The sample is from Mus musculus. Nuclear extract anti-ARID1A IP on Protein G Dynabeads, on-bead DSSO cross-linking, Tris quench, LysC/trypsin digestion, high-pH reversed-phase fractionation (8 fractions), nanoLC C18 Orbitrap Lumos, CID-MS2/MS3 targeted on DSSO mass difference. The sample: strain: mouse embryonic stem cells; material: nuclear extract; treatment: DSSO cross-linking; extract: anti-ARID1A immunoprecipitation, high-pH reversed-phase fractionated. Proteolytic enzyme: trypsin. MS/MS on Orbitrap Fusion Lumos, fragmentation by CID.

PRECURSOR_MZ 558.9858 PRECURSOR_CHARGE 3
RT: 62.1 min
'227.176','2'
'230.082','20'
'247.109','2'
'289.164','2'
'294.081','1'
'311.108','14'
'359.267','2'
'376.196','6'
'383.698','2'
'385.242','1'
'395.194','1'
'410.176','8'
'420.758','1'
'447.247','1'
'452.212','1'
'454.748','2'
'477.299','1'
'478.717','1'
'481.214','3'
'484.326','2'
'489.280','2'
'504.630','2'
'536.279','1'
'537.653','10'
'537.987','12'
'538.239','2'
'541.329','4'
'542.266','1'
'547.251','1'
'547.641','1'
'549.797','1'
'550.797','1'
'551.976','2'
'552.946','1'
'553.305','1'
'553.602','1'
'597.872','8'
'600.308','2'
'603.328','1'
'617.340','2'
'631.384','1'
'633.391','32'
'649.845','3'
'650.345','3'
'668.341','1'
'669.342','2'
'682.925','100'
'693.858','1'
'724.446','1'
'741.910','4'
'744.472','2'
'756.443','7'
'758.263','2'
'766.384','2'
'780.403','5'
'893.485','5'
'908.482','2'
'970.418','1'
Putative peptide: YM[+15.9949]VALQIAREPLVR (prob. 99%)
PTMs: oxidation on M2 | Formula: C75H127N21O20S | Theoretical neutral mass: 1673.9287 Da | Mass error: +4.1 ppm | Explained intensity: 70% | Cleavages seen: 9 of 13 | Source protein: Transcription elongation factor SPT6 (Supt6h, Q62383) | Residues: 590-603 | Precursor neutral mass: 1673.936 Da | Residues the ladder does not order: R9-E10, P11-R14
Fragment ions:
'227.176','2' none
'230.082','20' none
'247.109','2' b2-64
'289.164','2' none
'294.081','1' none
'311.108','14' b2
'359.267','2' none
'376.196','6' none
'383.698','2' none
'385.242','1' y6^2+
'395.194','1' none
'410.176','8' b3
'420.758','1' y7^2+
'447.247','1' none
'452.212','1' none
'454.748','2' none
'477.299','1' y8^2+
'478.717','1' none
'481.214','3' b4
'484.326','2' y4
'489.280','2' none
'504.630','2' y13^3+
'536.279','1' none
'537.653','10' prec-64^3+
'537.987','12' prec-64^3+ isotope
'538.239','2' none
'541.329','4' y9^2+
'542.266','1' none
'547.251','1' none
'547.641','1' none
'549.797','1' none
'550.797','1' none
'551.976','2' none
'552.946','1' none
'553.305','1' prec-17^3+
'553.602','1' none
'597.872','8' y10^2+
'600.308','2' none
'603.328','1' none
'617.340','2' none
'631.384','1' none
'633.391','32' y11^2+
'649.845','3' none
'650.345','3' none
'668.341','1' none
'669.342','2' none
'682.925','100' y12^2+
'693.858','1' none
'724.446','1' y13-64^2+
'741.910','4' b13-18^2+
'744.472','2' none
'756.443','7' y13^2+
'758.263','2' none
'766.384','2' none
'780.403','5' none
'893.485','5' none
'908.482','2' none
'970.418','1' none